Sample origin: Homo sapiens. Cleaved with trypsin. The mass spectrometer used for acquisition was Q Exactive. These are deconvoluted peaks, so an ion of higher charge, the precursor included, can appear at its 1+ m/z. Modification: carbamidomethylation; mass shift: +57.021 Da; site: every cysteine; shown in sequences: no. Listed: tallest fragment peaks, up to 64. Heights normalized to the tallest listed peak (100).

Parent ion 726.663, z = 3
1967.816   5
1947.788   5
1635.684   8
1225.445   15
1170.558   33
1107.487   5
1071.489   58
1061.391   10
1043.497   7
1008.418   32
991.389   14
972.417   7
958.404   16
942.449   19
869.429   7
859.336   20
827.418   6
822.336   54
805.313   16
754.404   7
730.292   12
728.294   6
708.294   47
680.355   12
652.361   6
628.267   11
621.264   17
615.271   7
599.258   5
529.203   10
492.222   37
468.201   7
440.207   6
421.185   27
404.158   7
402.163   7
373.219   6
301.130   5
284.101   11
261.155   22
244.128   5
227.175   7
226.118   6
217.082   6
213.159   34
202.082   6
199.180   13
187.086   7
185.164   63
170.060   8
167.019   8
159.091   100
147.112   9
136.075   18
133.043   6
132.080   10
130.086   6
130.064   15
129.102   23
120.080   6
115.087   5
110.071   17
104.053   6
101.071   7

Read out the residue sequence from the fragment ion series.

The 3+ precursor at m/z 726.663 corresponds to a neutral mass of 2176.967 Da.

From a start of water plus a proton (19.018), the y ions read from the C-terminal end:
y1 147.112: +128.094 = K
y2 261.155: +114.043 = N
y3 421.185: +160.030 = C(+57.02)
y4 492.222: +71.037 = A
y5 621.264: +129.042 = E
y6 708.294: +87.030 = S
y7 822.336: +114.042 = N
y8 1008.418: +186.082 = W
y9 1107.487: +99.069 = V
y? 1635.684: +528.197 = residues left unassigned
What remains between the final y ion and the whole peptide (MH+)? 542.29 = residues left unassigned

b series, reading in from the N-terminus, initial value a proton (1.007):
b2 213.159: +212.152 = a gap (could be L/I + V, in either order)
b? 680.355: +467.196 = residues left unassigned
b? 827.418: +147.063 = F
b? 942.449: +115.031 = D
b? 1071.489: +129.040 = E
b? 1170.558: +99.069 = V

Joining the ladders at b 213.159 and y 1635.684: 330.14 = residues left unassigned
Joining the ladders at b 680.355 and y 1635.684: 137.06 = H

From these steps alone: [212.152][330.14]HFDEVWNSEACNK.

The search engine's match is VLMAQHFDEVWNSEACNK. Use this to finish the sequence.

VL weighs 212.152, for the gap of 212.152.
MAQ weighs 330.136, for the gap of 330.14.
Its calculated mass is 2176.967 Da, and the precursor gives 2176.967.

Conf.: 0.99
Matched peaks: 147.112 = y1, 261.155 = y2, 421.185 = y3, 492.222 = y4, 621.264 = y5, 708.294 = y6, 822.336 = y7, 1008.418 = y8, 1107.487 = y9, 1635.684 = y13, 213.159 = b2, 680.355 = b6, 827.418 = b7, 942.449 = b8, 1071.489 = b9, 1170.558 = b10, 129.102 = y1-H2O, 130.086 = y1-NH3, 244.128 = y2-NH3, 404.158 = y3-NH3, 805.313 = y7-NH3, 991.389 = y8-NH3, 185.164 = a2, 652.361 = a6, 1043.497 = a9, 202.082 = internal-NS, 217.082 = internal-SE, 301.130 = internal-WN, 402.163 = internal-NSEA, 468.201 = internal-MAQH, 529.203 = internal-HFDE, 101.071 = imm. Q, 104.053 = imm. M, 110.071 = imm. H, 120.080 = imm. F, 133.043 = imm. C(cam), 159.091 = imm. W